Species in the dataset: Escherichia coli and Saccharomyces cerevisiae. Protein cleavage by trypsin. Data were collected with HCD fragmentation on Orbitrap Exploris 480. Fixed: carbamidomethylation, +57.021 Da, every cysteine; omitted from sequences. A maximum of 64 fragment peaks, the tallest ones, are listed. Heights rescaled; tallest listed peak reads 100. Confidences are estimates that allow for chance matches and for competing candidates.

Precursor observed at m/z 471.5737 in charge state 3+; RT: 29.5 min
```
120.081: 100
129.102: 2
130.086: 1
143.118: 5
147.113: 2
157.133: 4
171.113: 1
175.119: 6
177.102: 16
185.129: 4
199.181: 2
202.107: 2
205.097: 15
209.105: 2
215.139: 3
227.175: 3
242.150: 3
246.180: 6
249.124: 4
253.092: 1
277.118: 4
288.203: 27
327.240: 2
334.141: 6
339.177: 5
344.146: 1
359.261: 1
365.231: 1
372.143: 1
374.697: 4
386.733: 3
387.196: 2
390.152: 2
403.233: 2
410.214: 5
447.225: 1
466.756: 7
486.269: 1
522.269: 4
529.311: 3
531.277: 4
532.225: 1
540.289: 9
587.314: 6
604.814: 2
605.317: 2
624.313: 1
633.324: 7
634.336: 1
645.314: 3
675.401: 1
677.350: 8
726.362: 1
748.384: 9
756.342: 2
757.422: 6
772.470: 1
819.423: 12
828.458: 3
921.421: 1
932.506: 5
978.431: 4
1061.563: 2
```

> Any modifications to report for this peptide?
No, there is none to report.

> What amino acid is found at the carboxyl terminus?
Arginine, symbol R.

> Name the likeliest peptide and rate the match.
* FGFELAAHHDLR: 0.99

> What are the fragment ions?
imm(F) at 120.081; int LA-CO at 157.133; y1 at 175.119; a2 at 177.102; int LA at 185.129; b2 at 205.097; int AH at 209.105; int FE-CO at 249.124; int HD at 253.092; int FE at 277.118; y2 at 288.203; int GFE at 334.141; y5 2+ at 339.177; y6 2+ at 374.697; int HHD at 390.152; y3 at 403.233; y7 2+ at 410.214; int GFEL at 447.225; y8 2+ at 466.756; y9 2+ at 531.277; y4 at 540.289; y10 2+ at 604.814; y10 2+ iso1 at 605.317; y11-H2O 2+ at 624.313; y11 2+ at 633.324; y5 at 677.350; y6 at 748.384; y7 at 819.423; y8 at 932.506

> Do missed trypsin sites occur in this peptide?
Missed sites: 0.